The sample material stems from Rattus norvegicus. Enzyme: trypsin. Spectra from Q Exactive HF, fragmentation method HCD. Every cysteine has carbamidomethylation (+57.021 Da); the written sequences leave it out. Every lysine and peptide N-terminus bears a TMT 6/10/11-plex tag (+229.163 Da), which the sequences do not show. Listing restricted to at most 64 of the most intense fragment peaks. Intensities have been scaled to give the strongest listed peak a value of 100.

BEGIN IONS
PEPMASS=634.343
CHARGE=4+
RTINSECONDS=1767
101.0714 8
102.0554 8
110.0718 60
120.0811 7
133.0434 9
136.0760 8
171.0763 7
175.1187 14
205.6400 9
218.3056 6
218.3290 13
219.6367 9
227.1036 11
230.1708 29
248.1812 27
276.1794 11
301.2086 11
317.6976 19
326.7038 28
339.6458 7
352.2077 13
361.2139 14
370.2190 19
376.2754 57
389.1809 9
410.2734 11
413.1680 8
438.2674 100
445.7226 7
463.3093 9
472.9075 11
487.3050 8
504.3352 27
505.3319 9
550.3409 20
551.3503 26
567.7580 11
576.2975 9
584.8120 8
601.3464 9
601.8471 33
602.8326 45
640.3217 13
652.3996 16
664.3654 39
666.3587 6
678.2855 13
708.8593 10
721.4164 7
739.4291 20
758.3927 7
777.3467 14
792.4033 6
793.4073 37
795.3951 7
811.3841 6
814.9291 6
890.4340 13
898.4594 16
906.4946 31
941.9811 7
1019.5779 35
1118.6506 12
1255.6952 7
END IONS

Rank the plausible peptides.
AHITSPEADQHVLLECQK
Chance of being right: 99%
Also possible: nothing close

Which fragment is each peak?
101.07: imm. Q | 102.06: imm. E | 110.07: imm. H | 133.04: imm. C(cam) | 219.64: b2²⁺ | 227.10: internal-PE | 230.17: cleaved tag | 276.18: b3²⁺ | 301.21: b1 | 317.70: b4-H2O²⁺ | 326.70: b4²⁺ | 361.21: b5-H2O²⁺ | 370.22: b5²⁺ | 376.28: y1 | 410.27: a2 | 413.17: internal-PEAD | 438.27: b2 | 472.91: b11³⁺ | 487.31: y2-NH3 | 504.34: y2 | 551.35: b3 | 576.30: b9²⁺ | 640.32: b10²⁺ | 652.40: b4 | 664.37: y3 | 678.29: internal-PEADQH | 708.86: b11²⁺ | 721.42: b5-H2O | 739.43: b5 | 758.39: b12²⁺ | 793.41: y4 | 814.93: b13²⁺ | 898.46: y13²⁺ | 906.49: y5 | 941.98: y14²⁺ | 1019.58: y6 | 1118.65: y7 | 1255.70: y8

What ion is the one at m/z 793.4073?
Assignment for m/z 793.4073: y4, i.e. the last 4 residues (ECQK), charge 1+.

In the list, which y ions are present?
y1, y2, y3, y4, y5, y6, y7, y8, y13 and y14.